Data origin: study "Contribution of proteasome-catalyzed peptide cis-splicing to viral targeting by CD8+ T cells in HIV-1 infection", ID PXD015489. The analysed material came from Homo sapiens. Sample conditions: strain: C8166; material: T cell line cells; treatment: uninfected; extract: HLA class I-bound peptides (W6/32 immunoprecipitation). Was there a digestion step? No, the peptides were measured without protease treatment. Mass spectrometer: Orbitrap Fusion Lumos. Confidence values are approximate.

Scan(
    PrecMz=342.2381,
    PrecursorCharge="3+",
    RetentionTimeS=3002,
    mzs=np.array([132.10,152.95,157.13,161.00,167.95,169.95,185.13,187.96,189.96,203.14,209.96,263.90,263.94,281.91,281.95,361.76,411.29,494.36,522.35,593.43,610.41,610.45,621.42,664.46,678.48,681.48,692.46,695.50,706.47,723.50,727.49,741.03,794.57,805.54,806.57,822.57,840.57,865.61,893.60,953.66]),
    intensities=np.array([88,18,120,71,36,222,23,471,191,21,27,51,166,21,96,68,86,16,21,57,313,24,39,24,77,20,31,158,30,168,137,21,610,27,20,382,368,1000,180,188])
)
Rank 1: AILRRLVAL (prob. 75%); else VLRRLLAAL (prob. 20%)
More than one sequence is compatible with the scan.
Neutral mass: 1023.692 Da
Matched peaks, taking the likeliest candidate: y1 (132.10), a2 (157.13), b2 (185.13), y2 (203.14), b5 (610.41), a6 (695.50), b6-NH3 (706.47), b6 (723.50), y6 (727.49), a7 (794.57), b7-NH3 (805.54), b7 (822.57), y7 (840.57), a8 (865.61), b8 (893.60), y8 (953.66)